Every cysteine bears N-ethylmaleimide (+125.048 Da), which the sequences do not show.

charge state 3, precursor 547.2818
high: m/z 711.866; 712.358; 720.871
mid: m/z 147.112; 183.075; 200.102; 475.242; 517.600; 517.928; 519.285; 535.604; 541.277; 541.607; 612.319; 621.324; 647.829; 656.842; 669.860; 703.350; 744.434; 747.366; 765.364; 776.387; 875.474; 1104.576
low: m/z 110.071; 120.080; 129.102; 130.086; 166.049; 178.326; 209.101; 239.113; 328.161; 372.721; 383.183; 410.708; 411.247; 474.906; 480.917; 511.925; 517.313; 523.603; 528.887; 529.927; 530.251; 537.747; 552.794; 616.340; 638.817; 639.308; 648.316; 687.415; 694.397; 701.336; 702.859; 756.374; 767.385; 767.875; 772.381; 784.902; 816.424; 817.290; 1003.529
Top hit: AQQAHTQMGGLRVDK [0.99]
Mods: none
Precursor mass error: -1.5 ppm
Explained intensity: 69%
Bond coverage: 11 of 14
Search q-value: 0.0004
Observed mass: 1638.824 Da
Order not fixed by the main ion series: G10-L11, R12-D14
Fragment assignments:
| m/z | ion |
|---|---|
| 110.071 | H immonium |
| 129.102 | y1-H2O |
| 130.086 | y1-NH3 |
| 147.112 | y1 |
| 183.075 | b2-NH3 |
| 200.102 | b2 |
| 209.101 | internal AH |
| 239.113 | internal HT |
| 328.161 | b3 |
| 372.721 | y7²⁺ |
| 383.183 | b7²⁺ |
| 480.917 | y13³⁺ |
| 517.313 | y4 |
| 523.603 | y14³⁺ |
| 541.277 | p-H2O³⁺ |
| 541.607 | p-NH3³⁺ |
| 552.794 | y10²⁺ |
| 612.319 | y11-H2O²⁺ |
| 621.324 | y11²⁺ |
| 647.829 | y12-H2O²⁺ |
| 656.842 | y12²⁺ |
| 687.415 | y6 |
| 711.866 | y13-H2O²⁺ |
| 712.358 | y13-NH3²⁺ |
| 720.871 | y13²⁺ |
| 744.434 | y7 |
| 747.366 | b14²⁺ |
| 765.364 | b7 |
| 776.387 | y14-NH3²⁺ |
| 784.902 | y14²⁺ |
| 875.474 | y8 |
| 1003.529 | y9 |
| 1104.576 | y10 |

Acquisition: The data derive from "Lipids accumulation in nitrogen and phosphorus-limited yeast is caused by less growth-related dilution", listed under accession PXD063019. Species in the dataset: Yarrowia lipolytica and Rhodotorula toruloides. Proteolysis: trypsin. These are HCD spectra.